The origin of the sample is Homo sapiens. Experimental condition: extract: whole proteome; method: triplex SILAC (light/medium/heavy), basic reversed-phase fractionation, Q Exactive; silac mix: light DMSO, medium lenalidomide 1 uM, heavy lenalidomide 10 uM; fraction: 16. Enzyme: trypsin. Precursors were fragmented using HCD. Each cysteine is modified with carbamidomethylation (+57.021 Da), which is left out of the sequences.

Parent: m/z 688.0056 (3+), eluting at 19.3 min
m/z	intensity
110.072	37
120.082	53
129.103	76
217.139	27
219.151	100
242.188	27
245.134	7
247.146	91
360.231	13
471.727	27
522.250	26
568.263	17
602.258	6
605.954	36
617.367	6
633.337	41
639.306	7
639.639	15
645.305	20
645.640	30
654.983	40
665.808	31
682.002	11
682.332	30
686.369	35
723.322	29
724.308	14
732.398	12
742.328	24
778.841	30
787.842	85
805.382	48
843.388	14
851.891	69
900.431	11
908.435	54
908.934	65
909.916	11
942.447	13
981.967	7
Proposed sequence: VFLKEDTGETHGDTRNDK
P(correct): 0.99
Mods: none
Calculated monoisotopic mass: 2060.9763 Da
Explained intensity: 83%
Bonds covered: 10 of 17
Protein's organism: Homo sapiens
Measured neutral mass: 2060.995 Da
Residues the ladder does not order: T7-E9, G12-D13, T14-K18
Explained peaks: 110.072 -> Imm-H, 120.082 -> Imm-F, 129.103 -> y1-H2O, 219.151 -> a2, 242.188 -> internal LK, 247.146 -> b2, 360.231 -> b3, 471.727 -> y8++, 522.250 -> y9++, 568.263 -> y15+++, 605.954 -> y16+++, 617.367 -> b5, 633.337 -> y5, 654.983 -> y17+++, 665.808 -> y12++, 682.002 -> precursor-H2O+++, 682.332 -> precursor-NH3+++, 723.322 -> y13++, 732.398 -> b6, 778.841 -> y14-H2O++, 787.842 -> y14++, 805.382 -> y7, 851.891 -> y15++, 908.435 -> y16++, 908.934 -> y16++ isotope, 942.447 -> y8, 981.967 -> y17++